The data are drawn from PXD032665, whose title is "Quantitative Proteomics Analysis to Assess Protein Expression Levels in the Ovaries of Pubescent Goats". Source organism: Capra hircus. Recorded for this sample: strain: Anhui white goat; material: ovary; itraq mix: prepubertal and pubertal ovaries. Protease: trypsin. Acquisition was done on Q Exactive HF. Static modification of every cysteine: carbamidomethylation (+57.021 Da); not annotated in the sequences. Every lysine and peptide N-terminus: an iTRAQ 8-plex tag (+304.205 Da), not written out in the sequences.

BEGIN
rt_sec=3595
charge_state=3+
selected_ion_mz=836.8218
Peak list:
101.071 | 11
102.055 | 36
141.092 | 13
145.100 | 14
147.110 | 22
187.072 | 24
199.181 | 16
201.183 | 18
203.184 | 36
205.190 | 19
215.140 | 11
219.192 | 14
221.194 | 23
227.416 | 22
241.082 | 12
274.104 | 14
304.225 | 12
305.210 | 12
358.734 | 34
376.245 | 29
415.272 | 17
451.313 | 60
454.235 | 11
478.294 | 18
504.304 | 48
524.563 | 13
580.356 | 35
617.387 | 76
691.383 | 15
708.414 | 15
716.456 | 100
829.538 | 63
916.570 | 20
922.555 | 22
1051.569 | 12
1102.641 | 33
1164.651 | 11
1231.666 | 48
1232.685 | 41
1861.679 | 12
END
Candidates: {"AQLVLSGEELLETLQEK": "strong"}
PTMs: only the fixed ones
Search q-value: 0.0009
Observed mass: 2507.444 Da
Residues whose order the peaks leave open: G7-E8, L10-L14
Fragment assignments: 716.46 (b4); 617.39 (b3); 829.54 (b5); 451.31 (y1); 1231.67 (b9); 504.30 (b2); 102.06 (imm E); 580.36 (y2); 1102.64 (b8); 376.25 (b1); 916.57 (b6); 691.38 (y3-NH3); 708.41 (y3); 274.10 (internal SGE); 305.21 (cleaved tag); 101.07 (imm Q)